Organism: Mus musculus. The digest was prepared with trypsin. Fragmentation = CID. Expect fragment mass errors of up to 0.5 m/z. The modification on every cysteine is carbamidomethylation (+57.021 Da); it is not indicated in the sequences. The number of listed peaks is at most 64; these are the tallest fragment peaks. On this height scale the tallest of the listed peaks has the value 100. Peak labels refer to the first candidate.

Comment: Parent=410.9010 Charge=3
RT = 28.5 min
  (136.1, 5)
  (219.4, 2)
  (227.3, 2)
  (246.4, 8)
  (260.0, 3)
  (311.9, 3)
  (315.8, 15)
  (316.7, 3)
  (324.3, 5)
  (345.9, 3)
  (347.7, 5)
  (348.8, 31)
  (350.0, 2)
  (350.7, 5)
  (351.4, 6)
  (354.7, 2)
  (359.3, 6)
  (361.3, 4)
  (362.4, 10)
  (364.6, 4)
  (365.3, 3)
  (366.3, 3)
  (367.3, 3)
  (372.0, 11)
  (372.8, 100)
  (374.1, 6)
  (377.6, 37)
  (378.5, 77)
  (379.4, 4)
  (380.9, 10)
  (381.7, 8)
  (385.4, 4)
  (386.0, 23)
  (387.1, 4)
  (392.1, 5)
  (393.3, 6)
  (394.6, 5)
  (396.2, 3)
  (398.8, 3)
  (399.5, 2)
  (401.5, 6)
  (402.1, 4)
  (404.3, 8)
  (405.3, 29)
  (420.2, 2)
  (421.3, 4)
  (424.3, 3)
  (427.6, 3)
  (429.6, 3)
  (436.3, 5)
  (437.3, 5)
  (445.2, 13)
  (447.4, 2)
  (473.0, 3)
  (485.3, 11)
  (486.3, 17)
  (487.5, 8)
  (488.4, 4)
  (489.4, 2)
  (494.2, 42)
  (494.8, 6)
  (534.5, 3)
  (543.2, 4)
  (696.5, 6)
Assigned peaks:
m/z 486.3: y4
m/z 696.5: y6
m/z 348.8: y6^2
m/z 437.3: b4-H3PO4
m/z 324.3: b6-H3PO4^2
m/z 380.9: b7-H3PO4^2
m/z 494.2: b9-H3PO4^2
m/z 362.4: b9^3 or y9-H2O^3
m/z 378.5: prec-H3PO4^3
m/z 405.3: prec-H2O^3
Top hit: KKPT(ph)PIIPEK
Estimated confidence: 0.90
Chemical formula: C54H96N13O17P
Monoisotopic mass: 1229.6785 Da
Precursor error: +2.2 ppm
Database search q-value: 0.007
From protein: Cordon-bleu protein-like 1 (Cobll1, Q3UMF0)
Neutral mass: 1229.681 Da
Order not fixed by the main ion series: K1-T4, P5-I6, I7-K10